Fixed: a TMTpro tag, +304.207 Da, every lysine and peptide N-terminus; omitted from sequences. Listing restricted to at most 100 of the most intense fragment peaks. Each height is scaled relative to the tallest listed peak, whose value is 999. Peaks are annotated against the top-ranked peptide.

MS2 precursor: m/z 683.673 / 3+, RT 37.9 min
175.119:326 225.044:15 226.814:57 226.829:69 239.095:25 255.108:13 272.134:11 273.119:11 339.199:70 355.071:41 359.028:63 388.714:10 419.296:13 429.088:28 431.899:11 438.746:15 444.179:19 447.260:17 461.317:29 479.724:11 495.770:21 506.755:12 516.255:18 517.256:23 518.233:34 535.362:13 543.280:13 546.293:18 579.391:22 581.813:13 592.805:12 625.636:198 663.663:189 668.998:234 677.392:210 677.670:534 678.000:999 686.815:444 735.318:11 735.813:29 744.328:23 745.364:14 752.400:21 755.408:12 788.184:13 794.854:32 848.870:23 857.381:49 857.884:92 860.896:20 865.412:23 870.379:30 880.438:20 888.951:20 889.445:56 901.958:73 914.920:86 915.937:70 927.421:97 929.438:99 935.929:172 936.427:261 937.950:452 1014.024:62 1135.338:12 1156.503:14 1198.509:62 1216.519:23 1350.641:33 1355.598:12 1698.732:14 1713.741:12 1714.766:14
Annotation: none made
Peptide call: no peptide assigned

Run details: Cleavage enzyme: trypsin. Which instrument? Orbitrap Fusion Lumos.